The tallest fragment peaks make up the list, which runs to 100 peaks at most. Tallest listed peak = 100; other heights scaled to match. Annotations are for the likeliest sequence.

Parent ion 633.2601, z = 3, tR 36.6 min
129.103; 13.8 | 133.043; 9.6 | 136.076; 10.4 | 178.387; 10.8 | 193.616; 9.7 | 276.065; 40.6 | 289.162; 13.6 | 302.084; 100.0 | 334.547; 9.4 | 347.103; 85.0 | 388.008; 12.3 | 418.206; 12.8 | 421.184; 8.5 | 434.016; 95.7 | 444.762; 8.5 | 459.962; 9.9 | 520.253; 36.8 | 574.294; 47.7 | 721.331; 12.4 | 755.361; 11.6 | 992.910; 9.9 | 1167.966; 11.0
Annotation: y2 +NR = 289.162; y3 +E = 418.206; y5 +GV = 574.294; y6 +M[+15.9949] = 721.331; b2 +C[+57.0215]D = 276.065; b3 +A = 347.103; a1 = 133.043
Assignment: C[+57.0215]DALGDSQDNTM[+15.9949]GVENR (prob. 90%)
Modified residues: carbamidomethylation on C1 and oxidation on M12; Precursor error: +0.4 ppm

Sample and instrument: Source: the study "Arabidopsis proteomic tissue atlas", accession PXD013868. Sample source (organism): Arabidopsis thaliana. The sample: strain: Columbia-0; genotype: wild type. Digested with trypsin. Note that the data were acquired on Q Exactive HF with HCD fragmentation.